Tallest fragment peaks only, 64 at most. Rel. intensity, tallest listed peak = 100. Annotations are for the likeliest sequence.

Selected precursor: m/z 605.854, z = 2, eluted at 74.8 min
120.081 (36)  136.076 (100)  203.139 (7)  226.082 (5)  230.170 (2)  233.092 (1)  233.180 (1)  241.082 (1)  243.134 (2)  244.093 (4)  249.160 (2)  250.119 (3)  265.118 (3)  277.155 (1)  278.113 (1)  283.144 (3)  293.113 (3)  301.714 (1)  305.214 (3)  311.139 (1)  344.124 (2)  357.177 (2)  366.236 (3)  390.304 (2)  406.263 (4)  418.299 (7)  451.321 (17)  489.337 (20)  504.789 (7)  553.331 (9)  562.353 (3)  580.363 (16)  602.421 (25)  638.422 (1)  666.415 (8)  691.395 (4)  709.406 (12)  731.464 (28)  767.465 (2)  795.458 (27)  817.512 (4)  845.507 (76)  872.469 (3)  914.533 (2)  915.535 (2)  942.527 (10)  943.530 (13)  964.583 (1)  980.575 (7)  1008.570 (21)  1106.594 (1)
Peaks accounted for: Y immonium 136.076 | y2 203.139 | int. EN-H2O 226.082 | int. LE 243.134 | int. EN 244.093 | int. YL-CO 249.160 | int. NY-CO 250.119 | int. YL 277.155 | int. NY 278.113 | whole tag 305.214 | int. LEN 357.177 | a1 390.304 | b1 418.299 | b2 489.337 | b3 602.421 | b4 731.464 | a5 817.512 | b5 845.507 | a6 980.575 | b6 1008.570
Potential peptides: {"(tmtpro)-IALENYLA": "firm, 99%"}
Calculated mass: 1209.6930 Da | Cleavages seen: 6 of 7 | Specificity: one end was not made by the enzyme

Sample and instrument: Organism of origin: Mus musculus. Sample conditions: extract: streptavidin-enriched biotinylated proteins; fraction: fraction 6. The proteins were cleaved with trypsin. The experiment used HCD for fragmentation.